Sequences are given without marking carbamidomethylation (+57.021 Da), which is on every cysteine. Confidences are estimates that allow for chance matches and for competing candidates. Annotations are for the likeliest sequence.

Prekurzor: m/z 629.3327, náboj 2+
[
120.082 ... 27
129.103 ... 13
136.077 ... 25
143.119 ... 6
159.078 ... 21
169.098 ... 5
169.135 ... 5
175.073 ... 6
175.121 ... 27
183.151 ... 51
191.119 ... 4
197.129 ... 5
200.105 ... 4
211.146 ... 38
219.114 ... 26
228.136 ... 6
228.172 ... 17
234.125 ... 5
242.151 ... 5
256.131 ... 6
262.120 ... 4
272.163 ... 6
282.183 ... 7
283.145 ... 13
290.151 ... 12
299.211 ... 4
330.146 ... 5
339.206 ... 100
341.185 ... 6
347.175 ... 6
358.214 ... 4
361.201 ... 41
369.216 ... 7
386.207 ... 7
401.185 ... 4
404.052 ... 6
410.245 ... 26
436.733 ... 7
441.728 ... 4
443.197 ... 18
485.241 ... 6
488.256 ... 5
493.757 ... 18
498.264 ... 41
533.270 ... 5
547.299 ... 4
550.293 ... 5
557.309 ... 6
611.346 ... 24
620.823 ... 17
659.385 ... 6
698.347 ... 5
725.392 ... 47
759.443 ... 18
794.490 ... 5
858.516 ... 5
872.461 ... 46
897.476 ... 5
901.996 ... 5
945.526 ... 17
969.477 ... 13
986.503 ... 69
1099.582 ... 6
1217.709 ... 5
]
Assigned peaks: y1+ at 175.121, y2+ at 361.201, y3+ at 498.264, y4+ at 611.346, y5+ at 725.392, y6+ at 872.461, y6++ at 436.733, y7+ at 986.503, y7++ at 493.757, y8+ at 1099.582, y8++ at 550.293, b2+ at 159.078, b3+ at 272.163, b4+ at 386.207, y7-NH3+ at 969.477, y7-NH3++ at 485.241, a4+ at 358.214, precursor-NH3++ at 620.823, internal LN at 228.136, internal NF-CO at 234.125, internal NF at 262.120, imm. F at 120.082
Top candidate: TGLNFNLHWR, almost certain
Calculated monoisotopic mass: 1256.6414 Da
Bond coverage: 8 of 9
Protein: Histone PARylation factor 1 (HPF1, Q9NWY4)
Position in protein: 98-107
Protein's organism: Homo sapiens
Order not fixed by the main ion series: T1-G2

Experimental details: The specimen is from Homo sapiens. MS2 fragmentation method: HCD.